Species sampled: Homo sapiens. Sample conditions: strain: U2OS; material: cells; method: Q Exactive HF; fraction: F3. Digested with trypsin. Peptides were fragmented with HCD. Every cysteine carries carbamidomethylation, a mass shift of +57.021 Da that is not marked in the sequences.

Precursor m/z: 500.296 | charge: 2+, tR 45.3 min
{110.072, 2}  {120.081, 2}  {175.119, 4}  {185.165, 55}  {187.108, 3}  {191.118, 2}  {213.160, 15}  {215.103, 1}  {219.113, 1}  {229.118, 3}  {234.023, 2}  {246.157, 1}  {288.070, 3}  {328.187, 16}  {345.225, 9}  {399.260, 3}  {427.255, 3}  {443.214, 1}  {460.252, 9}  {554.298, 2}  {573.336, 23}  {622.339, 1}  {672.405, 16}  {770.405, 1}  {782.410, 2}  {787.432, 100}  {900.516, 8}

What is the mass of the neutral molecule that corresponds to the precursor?
Neutral mass = 2 × (m/z − 1.00728) = 998.577 Da.

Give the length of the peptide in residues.
9 residues long.

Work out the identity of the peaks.
  175.119 y1
  185.165 a2
  187.108 internal-DV-CO
  213.160 b2
  215.103 internal-DV
  229.118 internal-ID
  246.157 y2
  328.187 b3
  345.225 y3
  399.260 a4
  427.255 b4
  443.214 internal-DVID
  460.252 y4
  573.336 y5
  672.405 y6
  770.405 y7-NH3
  787.432 y7
  900.516 y8

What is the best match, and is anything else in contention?
VIDVIDVAR
Estimated confidence: secure

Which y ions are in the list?
y1, y2, y3, y4, y5, y6, y7 and y8.

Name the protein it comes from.
Lysine-specific demethylase 7A (KDM7A, Q6ZMT4), residues 191 to 199.

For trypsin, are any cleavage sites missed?
Count: 0.